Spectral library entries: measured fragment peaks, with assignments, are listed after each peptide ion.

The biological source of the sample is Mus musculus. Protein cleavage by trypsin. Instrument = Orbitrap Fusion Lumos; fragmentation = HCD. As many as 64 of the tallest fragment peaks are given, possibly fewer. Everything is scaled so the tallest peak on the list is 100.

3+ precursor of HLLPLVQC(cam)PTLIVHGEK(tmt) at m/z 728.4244
133.043 4 immonium C(cam)
178.134 10
178.203 10
181.097 6
183.149 23 int LP-CO
211.144 36 int LP
223.155 53 a2
228.134 8 int VQ
230.170 17 intact tag
231.124 7
251.150 84 b2
289.097 7 int QC(cam)
294.181 6 int PTL-H2O
310.213 14 int PLV
312.192 7 int PTL
318.229 5
324.228 7 int LLP
341.128 7 int C(cam)PT-H2O
346.224 100 b3-H2O
350.203 15 y4 2+
359.139 4 int C(cam)PT
364.235 19 b3
376.276 25 y1
388.165 4 int VQC(cam)
425.276 5 int PTLI
438.271 12 int PLVQ
454.212 4
455.298 4
505.319 15 y2
562.340 90 y3
570.307 4
574.372 8 b5
598.302 6 int PLVQC(cam)
611.872 5 y9 2+
612.373 7 y9 2+ isotope
673.440 9 b6
691.887 4 y10 2+
699.399 83 y4
747.408 6 y11-NH3 2+
756.293 5
798.467 52 y5
801.498 11 b7
805.951 4
855.477 7
869.377 7
909.486 4
911.019 8
911.551 23 y6
961.528 9 b8
982.460 7
1024.635 8 y7
1125.683 4 y8
1126.685 5 y8 isotope
1142.620 6
1173.629 7
1198.585 8
1222.735 33 y9
1223.739 42 y9 isotope
1273.715 4
1382.765 9 y10
1383.769 16 y10 isotope
1493.805 5 y11-NH3
1494.801 6 y11-NH3 isotope
1511.825 5
Confidence: secure, 99%

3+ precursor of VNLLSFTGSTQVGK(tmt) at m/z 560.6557
120.081 7 immonium F
136.076 4
159.077 2 int TG
169.097 4
173.128 6 int LS-CO
178.198 3
178.205 7
183.113 4 int LS-H2O
186.124 3 a2
197.092 7 b2-NH3
199.180 3 int LL-CO
200.139 6 int NL-CO
201.124 4 int LS
207.113 5 int SF-CO
210.087 2
212.103 2 int TQ-H2O
214.119 33 b2
221.129 2 int FT-CO
227.175 3 int LL
228.098 2
228.134 3 int NL
230.114 3 int TQ
230.170 12 intact tag
235.108 3 int SF
249.124 2 int FT
272.160 2
281.125 2
282.181 5
288.135 2
296.197 2
318.145 3 int SFT-H2O
321.711 4
327.203 14 b3
336.155 3 int SFT
341.218 3 int NLL
357.156 2
375.167 3
376.276 20 y1
393.177 2 int SFTG
395.266 3
398.231 2
410.239 2
430.208 2
432.294 2
433.297 100 y2
440.287 2 b4
475.345 3
490.319 3
532.366 43 y3
532.397 2
539.373 2
543.293 2
573.356 2
611.306 3
643.397 10 y4-NH3
660.424 8 y4
722.368 2
757.477 3
761.471 6 y5
812.482 3
848.501 4 y6
888.500 2 y7-NH3
905.523 5 y7
1006.573 2 y8
Confidence: secure, 99%

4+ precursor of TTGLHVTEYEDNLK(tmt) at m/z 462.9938
136.076 48 immonium Y
157.097 4
175.108 8 a2
178.203 7
181.061 2
183.113 3
185.056 1
185.092 2 b2-H2O
203.103 6 b2
209.140 3 int HV-CO
227.066 3
230.077 2 int DN
230.170 24 intact tag
237.135 6 int HV
247.108 3
248.181 2
265.118 3 int EY-CO
290.161 3
293.113 2 int EY
302.161 1
308.172 9 int GLH
313.244 2
315.260 2
320.172 2 int HVT-H2O
323.099 2
331.254 4
338.183 2 int HVT
343.254 2
359.249 3 y1-NH3
375.273 2
376.276 100 y1
381.224 2
407.240 4 int GLHV
409.219 3 int TGLH
457.297 7
467.225 3 int HVTE
475.344 4
480.293 2
482.272 6 a5
489.360 12 y2
490.278 2
492.257 3 b5-H2O
508.288 5
510.267 10 b5
581.341 3 a6
586.376 7 y3-NH3
591.325 3 b6-H2O
603.403 2 y3
609.335 10 b6
619.320 2
637.330 4
683.392 2
692.373 4 b7-H2O
701.403 7 y4-NH3
710.383 4 b7
720.368 2
738.378 3
794.423 2
811.429 2 a8
812.434 3
821.415 7 b8-H2O
839.425 10 b8
1002.487 2 b9
1003.491 4
Confidence: secure, 99%

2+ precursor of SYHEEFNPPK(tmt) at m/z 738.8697
120.081 2 immonium F
178.198 3
178.205 7
223.108 5 a2
230.170 21 intact tag
239.114 7 int HE-CO
249.098 6 int HE-H2O
259.093 3 int EE
262.119 4 int FN
267.109 21 int HE
301.130 5 int YH
325.690 3
340.141 3
344.172 3
359.213 4
370.151 28 b3-H2O
376.276 69 y1
378.141 14 int HEE-H2O
388.162 39 b3
396.152 9 int HEE
413.254 3
416.235 3
430.172 3 int YHE
458.168 3
473.329 47 y2
489.210 5 a4
501.324 3
505.319 3
515.225 3
517.205 23 b4
529.319 3
543.221 3 int HEEF
552.371 9 y3-H2O
569.379 2
570.382 100 y3
618.253 5 a5
625.387 3
628.236 2 b5-H2O
633.377 3
646.247 18 b5
657.263 7
667.398 7 y4-NH3
684.424 17 y4
695.393 3
715.383 3
729.897 2
765.320 4 a6
793.315 6 b6
831.493 9 y5
844.425 4
862.337 3
907.358 4 b7
942.524 3 y6-H2O
948.483 4
960.535 10 y6
972.484 3
1071.565 2 y7-H2O
1089.577 7 y7
1101.525 3
1118.588 4
1247.631 3
1318.669 4
1319.665 11
1322.675 8
Confidence: secure, 99%